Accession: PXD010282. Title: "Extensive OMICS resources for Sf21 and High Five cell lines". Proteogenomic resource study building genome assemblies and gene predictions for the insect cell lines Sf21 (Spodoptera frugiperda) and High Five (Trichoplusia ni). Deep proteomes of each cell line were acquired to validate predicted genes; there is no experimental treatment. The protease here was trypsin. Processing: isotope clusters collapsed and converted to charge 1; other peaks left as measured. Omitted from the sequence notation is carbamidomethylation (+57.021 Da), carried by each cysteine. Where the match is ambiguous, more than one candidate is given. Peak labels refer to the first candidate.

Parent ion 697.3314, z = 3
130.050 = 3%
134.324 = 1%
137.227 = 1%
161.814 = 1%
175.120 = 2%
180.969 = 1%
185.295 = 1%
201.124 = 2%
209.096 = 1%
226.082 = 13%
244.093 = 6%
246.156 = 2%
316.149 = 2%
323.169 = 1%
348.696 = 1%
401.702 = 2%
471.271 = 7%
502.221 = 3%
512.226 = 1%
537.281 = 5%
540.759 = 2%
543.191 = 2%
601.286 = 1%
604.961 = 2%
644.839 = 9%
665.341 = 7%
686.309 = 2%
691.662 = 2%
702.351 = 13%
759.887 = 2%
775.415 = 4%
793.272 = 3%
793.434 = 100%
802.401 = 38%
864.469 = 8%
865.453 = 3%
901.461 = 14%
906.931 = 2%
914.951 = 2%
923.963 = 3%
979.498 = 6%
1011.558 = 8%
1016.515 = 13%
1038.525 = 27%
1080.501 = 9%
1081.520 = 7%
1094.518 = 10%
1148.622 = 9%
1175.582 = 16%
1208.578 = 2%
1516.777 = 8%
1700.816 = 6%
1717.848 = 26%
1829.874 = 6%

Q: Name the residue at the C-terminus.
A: That is arginine (R).

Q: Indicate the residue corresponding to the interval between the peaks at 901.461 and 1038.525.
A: That is a gap of 137.064, so it matches histidine (H) (residue mass 137.059).

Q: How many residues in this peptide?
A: Peptide length = 17 residues.

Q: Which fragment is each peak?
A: [(130.050, "b1"), (175.120, "y1"), (201.124, "int. SL"), (226.082, "b2-H2O"), (244.093, "b2"), (316.149, "int. SLD"), (401.702, "y6^2+"), (537.281, "y4"), (644.839, "y10^2+"), (665.341, "y5"), (691.662, "prec-NH3^3+"), (702.351, "y11^2+"), (802.401, "y6"), (901.461, "y7"), (914.951, "y15-H2O^2+"), (923.963, "y15^2+"), (1038.525, "y8"), (1175.582, "y9"), (1516.777, "y12"), (1700.816, "y14-NH3"), (1717.848, "y14"), (1829.874, "y15-NH3")]

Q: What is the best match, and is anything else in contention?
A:
1. (+42.01)-SNENSLDLHHVHQSFQR [99%]

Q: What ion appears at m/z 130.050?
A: m/z 130.050 is assigned as b1, that is, the first residue (S), charge 1+.

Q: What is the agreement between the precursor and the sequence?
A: m/z calculated: 697.3315. Resulting error: -0.1 ppm.

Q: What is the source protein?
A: Ceramide-1-phosphate transfer protein (LOC113505289, A0A7E5WSF0, Trichoplusia ni), residues 2 to 18.